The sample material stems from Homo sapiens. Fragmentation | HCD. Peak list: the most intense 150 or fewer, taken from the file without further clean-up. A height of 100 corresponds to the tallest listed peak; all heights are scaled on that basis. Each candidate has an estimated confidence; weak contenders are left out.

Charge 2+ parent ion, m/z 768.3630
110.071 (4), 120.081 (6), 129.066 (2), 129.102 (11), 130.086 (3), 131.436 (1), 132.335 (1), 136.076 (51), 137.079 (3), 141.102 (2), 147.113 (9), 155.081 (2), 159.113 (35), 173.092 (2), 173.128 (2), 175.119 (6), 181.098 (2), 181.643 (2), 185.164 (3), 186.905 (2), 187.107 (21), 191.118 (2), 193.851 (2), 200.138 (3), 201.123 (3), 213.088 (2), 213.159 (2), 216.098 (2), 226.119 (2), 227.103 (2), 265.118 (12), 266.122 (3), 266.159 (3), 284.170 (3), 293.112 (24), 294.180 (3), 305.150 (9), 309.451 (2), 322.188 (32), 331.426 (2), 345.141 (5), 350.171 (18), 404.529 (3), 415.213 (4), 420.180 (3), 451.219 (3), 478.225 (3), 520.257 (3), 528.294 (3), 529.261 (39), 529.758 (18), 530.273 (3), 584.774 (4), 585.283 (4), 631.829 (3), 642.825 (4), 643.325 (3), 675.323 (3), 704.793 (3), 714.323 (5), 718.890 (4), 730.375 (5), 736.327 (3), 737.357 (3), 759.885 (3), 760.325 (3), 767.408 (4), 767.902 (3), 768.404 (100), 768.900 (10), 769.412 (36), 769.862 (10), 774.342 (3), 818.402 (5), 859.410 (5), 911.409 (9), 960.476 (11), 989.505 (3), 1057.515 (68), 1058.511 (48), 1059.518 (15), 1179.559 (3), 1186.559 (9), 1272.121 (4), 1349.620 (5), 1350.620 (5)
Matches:
1) SVYQ[+0.9840]PTEMALMHK (prob. 99%)
Modified residues: deamidation on Q4 | Molecular formula: C67H106N16O21S2 | Monoisotopic mass: 1534.7160 Da | Mass error: -3.0 ppm | Intensity explained: 55% | Protein's organism: Homo sapiens | Precursor neutral mass: 1534.711 Da | Order taken from the database: S1-V2, P5-T6, M8-A9
Fragment matches:
110.071  imm H
129.102  y1-H2O
130.086  y1-NH3
136.076  imm Y
137.079  imm Y isotope
147.113  y1
159.113  a2
187.107  b2
227.103  int(Q[+0.9840]P)
265.118  int(YQ[+0.9840]-CO)
266.122  int(YQ[+0.9840]-CO) isotope
266.159  y2-H2O
284.170  y2
293.112  int(YQ[+0.9840])
350.171  b3
415.213  y3
520.257  y9-H2O²⁺
528.294  y4
529.261  y9²⁺
529.758  y9²⁺ isotope
584.774  y10-H2O²⁺
675.323  y11²⁺
730.375  y6
859.410  y7
1057.515  y9
1058.511  y9 isotope
1059.518  y9 2nd isotope
1186.559  y10
1349.620  y11
1350.620  y11 isotope